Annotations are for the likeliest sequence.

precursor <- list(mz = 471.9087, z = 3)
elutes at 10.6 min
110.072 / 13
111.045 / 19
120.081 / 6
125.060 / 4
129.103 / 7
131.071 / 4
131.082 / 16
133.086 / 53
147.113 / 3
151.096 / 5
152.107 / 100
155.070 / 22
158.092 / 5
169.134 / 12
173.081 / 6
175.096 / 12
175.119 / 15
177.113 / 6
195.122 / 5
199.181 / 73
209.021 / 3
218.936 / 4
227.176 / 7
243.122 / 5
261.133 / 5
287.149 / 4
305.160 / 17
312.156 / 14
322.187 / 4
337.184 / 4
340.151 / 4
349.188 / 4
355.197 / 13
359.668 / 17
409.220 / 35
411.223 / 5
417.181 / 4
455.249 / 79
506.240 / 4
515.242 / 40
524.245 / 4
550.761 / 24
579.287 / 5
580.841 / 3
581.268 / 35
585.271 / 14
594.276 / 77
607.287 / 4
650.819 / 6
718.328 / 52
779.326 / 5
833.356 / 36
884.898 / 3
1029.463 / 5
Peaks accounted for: 175.119 = y1, 322.187 = y2, 409.220 = y3, 524.245 = y4, 581.268 = y5, 718.328 = y6, 359.668 = y6²⁺, 833.356 = y7, 417.181 = y7²⁺, 515.242 = y8²⁺, 550.761 = y9²⁺, 594.276 = y10²⁺, 650.819 = y11²⁺, 227.176 = b2, 158.092 = y1-NH3, 305.160 = y2-NH3, 506.240 = y4-H2O, 585.271 = y10-H2O²⁺, 199.181 = a2, 312.156 = internal K[+68.0262]D, 355.197 = internal SAK[+68.0262], 110.072 = imm. H, 120.081 = imm. F
First choice: IISAK[+68.0262]DHGDSFR [very strong, 99%]
Calculated monoisotopic mass: 1412.7048 Da | Intensity explained: 55% | Cleavages seen: 11 of 11 | Protein: Glutamate/aspartate import solute-binding protein (gltI, P37902) | Residues: 181-192 | Species: Escherichia coli | Observed mass: 1412.704 Da | Order not shown by the fragments: none

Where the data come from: Sample origin: Escherichia coli. Sample details: material: whole-cell protein; genotype: wild type; extract: crotonyl-lysine peptide enrichment. Proteolysis: trypsin. Recorded with HCD fragmentation (instrument: Q Exactive).